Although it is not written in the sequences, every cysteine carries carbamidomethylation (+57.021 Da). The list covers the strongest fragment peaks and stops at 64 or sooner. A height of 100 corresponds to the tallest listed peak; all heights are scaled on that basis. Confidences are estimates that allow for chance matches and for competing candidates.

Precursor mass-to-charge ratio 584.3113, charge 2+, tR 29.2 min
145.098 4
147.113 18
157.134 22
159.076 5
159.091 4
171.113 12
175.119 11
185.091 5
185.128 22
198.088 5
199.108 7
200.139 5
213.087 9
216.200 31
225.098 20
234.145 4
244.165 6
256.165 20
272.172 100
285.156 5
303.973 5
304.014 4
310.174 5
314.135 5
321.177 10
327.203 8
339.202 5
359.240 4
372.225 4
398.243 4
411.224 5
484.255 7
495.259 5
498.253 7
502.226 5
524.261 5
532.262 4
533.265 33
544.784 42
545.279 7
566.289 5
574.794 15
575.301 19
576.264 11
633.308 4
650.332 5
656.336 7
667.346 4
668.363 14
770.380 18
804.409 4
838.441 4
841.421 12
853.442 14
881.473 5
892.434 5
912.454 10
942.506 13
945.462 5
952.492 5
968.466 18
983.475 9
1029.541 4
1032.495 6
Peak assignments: y1 at 175.119; y2 at 272.172; y4 at 484.255; y6 at 656.336; y7 at 770.380; y8 at 841.421; y9 at 912.454; b2 at 185.128; b3 at 256.165; b4 at 327.203; b5 at 398.243; b6-NH3 at 495.259; b7-NH3 at 566.289; b8-NH3 at 667.346; a2 at 157.134; precursor-H2O++ at 575.301; internal TP-CO at 171.113; internal PD-CO at 185.091; internal TP at 199.108; internal PD at 213.087; internal TPD at 314.135
Sequence: ALAAANATPDPR
Confidence in the match: 99%
PTMs: none; Elemental formula: C49H82N16O17; Theoretical neutral mass: 1166.6044 Da; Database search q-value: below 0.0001; Source protein: Mitogen-activated protein kinase kinase kinase (MAP3K21, E1BFV2); Organism: Bos taurus; Precursor neutral mass: 1166.608 Da; Residues the ladder does not order: A1-L2, A7-T8, P9-D10

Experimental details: The sample comes from Bos taurus. Sample details: material: testes parenchyma. The proteins were cleaved with trypsin. How were the spectra acquired? On Q Exactive, using HCD.